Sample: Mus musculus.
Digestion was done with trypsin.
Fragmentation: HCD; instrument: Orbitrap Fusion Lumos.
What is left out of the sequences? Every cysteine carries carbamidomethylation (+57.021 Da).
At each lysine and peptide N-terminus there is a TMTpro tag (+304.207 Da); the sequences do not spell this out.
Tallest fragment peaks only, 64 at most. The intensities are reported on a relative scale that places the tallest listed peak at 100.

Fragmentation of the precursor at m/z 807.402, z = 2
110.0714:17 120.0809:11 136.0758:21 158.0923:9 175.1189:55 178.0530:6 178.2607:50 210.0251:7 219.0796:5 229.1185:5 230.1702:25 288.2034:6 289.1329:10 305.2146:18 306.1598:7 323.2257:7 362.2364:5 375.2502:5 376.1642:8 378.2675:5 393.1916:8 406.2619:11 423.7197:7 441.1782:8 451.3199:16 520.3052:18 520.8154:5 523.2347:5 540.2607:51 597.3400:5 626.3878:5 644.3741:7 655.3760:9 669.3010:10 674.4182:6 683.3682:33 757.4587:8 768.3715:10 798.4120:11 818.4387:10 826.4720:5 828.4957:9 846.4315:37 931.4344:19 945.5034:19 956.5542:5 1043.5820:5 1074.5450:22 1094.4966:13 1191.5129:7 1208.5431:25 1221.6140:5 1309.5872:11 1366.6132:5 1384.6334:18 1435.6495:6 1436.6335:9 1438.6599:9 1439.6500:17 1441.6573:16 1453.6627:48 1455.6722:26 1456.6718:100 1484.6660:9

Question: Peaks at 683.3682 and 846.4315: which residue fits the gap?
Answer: The gap amounts to 163.0633; the matching residue is tyrosine (Y) at residue mass 163.0633.

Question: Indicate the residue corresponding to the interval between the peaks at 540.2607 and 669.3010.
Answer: It works out to 129.0403, which fits glutamate (E) (residue mass 129.0426).

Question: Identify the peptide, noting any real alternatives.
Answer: TNYYVEFSMR (very strong, 99%)

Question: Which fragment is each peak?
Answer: immonium F at 120.0809 | immonium Y at 136.0758 | y1-NH3 at 158.0923 | y1 at 175.1189 | internal-SM at 219.0796 | internal-VE at 229.1185 | y2-NH3 at 289.1329 | tag ion at 305.2146 | y2 at 306.1598 | y3-NH3 at 376.1642 | a1 at 378.2675 | y3 at 393.1916 | b1 at 406.2619 | internal-NYY at 441.1782 | b2 at 520.3052 | y4-NH3 at 523.2347 | y4 at 540.2607 | a3 at 655.3760 | y5 at 669.3010 | b3 at 683.3682 | y6 at 768.3715 | a4 at 818.4387 | b4 at 846.4315 | y7 at 931.4344 | b5 at 945.5034 | b6 at 1074.5450 | y8 at 1094.4966 | y9-NH3 at 1191.5129 | y9 at 1208.5431 | b7 at 1221.6140